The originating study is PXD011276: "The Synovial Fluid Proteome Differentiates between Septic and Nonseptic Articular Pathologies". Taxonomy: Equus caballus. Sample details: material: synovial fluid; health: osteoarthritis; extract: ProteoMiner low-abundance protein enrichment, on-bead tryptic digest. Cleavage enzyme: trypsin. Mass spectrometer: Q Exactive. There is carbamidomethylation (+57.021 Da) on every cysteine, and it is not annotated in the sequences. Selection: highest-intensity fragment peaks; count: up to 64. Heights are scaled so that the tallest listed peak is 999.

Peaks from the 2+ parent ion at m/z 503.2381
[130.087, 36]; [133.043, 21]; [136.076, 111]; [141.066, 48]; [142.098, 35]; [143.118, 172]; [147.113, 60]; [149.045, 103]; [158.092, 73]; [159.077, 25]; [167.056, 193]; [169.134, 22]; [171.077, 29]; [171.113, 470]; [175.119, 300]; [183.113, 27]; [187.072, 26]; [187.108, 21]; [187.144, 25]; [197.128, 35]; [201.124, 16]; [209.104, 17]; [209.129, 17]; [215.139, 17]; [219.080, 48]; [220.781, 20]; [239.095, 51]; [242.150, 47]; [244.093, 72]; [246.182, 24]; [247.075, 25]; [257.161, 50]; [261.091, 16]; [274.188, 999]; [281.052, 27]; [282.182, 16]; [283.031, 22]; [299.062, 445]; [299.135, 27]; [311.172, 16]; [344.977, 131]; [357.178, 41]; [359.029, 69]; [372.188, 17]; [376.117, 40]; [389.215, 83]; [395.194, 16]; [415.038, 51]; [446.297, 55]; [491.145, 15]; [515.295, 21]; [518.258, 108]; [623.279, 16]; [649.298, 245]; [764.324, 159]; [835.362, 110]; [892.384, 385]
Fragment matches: y1 175.119, y2 274.188, y3 389.215, y4 518.258, y5 649.298, y6 764.324, y7 835.362, y8 892.384, b2 171.113, b3 242.150, b4 357.178, y1-NH3 158.092, y2-NH3 257.161, y3-NH3 372.188, a2 143.118, int AD-CO 159.077, int AD 187.072, int DM-CO 219.080, int GAD 244.093, int DM 247.075, int ME 261.091, int DME 376.117, int DMED 491.145
Putative IDs: {"LGADMEDVR": 0.99}
Modifications: none; Elemental formula: C40H68N12O16S; Calculated monoisotopic mass: 1004.4597 Da; Explained intensity: 66%; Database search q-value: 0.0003; Protein: Apolipoprotein E (APOE, F6VBP9); Precursor neutral mass: 1004.462 Da